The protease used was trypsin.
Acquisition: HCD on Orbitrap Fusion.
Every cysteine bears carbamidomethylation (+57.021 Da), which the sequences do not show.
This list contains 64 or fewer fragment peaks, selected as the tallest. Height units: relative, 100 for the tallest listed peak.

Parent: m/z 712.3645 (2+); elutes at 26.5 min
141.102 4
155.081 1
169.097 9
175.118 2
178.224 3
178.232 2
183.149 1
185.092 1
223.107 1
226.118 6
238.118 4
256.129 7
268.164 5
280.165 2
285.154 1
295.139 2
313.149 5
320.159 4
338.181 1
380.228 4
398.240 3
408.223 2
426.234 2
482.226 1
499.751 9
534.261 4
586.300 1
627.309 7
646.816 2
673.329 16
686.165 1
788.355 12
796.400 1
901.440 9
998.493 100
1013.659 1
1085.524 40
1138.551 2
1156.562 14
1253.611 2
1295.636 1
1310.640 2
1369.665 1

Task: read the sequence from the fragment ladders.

Precursor neutral mass is 1422.714 Da (m/z 712.3645, charge state 2+).

From the C-terminus, the y series, with water plus one proton (19.018) as its origin:
y1 175.118: +156.100 = R
y2 338.181: +163.063 = Y
y4 586.300: +248.119 = a gap (could be F + T, in either order)
y5 673.329: +87.029 = S
y6 788.355: +115.026 = D
y7 901.440: +113.085 = L/I
y8 998.493: +97.053 = P
y9 1085.524: +87.031 = S
y10 1156.562: +71.038 = A
y11 1253.611: +97.049 = P
y12 1310.640: +57.029 = G
MH+ - last y ion: 113.08 = L/I

b ions: N-terminus first, starting mass one proton (1.007):
b ion 268.164: +267.157 = a gap, left open
b ion 426.234: +158.070 = a gap (could be A + S, or G + T, in either order)

Partial sequence: LGPASPLDS(248.119 Da)YR. L stands for leucine or isoleucine, which have the same mass.

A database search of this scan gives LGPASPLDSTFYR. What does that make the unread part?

Gap 248.119 -> TF (248.116)
Its calculated mass is 1422.714 Da, and the precursor gives 1422.714.

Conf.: 0.99
Peak identities: int. PA-CO at 141.102, int. GP at 155.081, int. PA at 169.097, y1 at 175.118, int. SP at 185.092, int. GPA at 226.118, int. PAS-H2O at 238.118, int. PAS at 256.129, b3 at 268.164, int. GPAS at 313.149, y2 at 338.181, a5 at 398.240, b5-H2O at 408.223, b5 at 426.234, y8++ at 499.751, y9-H2O++ at 534.261, y4 at 586.300, y11++ at 627.309, y12-H2O++ at 646.816, y5 at 673.329, y6 at 788.355, y7 at 901.440, y8 at 998.493, y9 at 1085.524, y10-H2O at 1138.551, y10 at 1156.562, y11 at 1253.611, y12 at 1310.640